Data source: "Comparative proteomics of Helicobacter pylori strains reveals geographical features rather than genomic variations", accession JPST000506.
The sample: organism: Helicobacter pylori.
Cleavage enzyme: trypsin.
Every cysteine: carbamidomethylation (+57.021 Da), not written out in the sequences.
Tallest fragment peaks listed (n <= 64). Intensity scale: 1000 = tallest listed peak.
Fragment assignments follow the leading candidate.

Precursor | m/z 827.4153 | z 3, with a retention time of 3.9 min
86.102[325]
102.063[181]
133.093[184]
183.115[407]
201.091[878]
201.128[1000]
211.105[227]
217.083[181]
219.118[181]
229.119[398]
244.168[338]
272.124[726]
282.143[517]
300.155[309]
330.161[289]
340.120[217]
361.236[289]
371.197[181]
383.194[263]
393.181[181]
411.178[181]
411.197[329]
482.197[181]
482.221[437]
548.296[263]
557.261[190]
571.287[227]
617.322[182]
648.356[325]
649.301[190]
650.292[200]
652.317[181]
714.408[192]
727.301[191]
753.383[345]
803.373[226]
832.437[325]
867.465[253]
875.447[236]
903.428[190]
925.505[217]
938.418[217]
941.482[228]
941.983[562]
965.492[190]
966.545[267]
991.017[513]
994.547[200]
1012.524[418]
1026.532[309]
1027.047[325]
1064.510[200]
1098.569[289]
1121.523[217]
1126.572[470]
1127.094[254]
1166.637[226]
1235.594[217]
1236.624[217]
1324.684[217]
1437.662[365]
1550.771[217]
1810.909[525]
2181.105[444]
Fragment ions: 648.36: y6 | 1098.57: y10 | 1550.77: y14 | 832.44: y15++ | 1810.91: y16 | 941.48: y17++ | 991.02: y18++ | 1026.53: y19++ | 2181.11: y20 | 1126.57: y21++ | 229.12: b2 | 300.16: b3 | 211.11: b2-H2O | 282.14: b3-H2O | 482.22: b5-H2O | 272.12: internal-AEA
Interpretation: EVAEAVAFLLSDHSSYITGETLK
P(correct): 0.99
PTMs: none
Precursor error: -9.7 ppm
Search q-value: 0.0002
Neutral mass: 2479.224 Da
Residues whose order the peaks leave open: E1-V2, L10-H13, S14-I17, T18-K23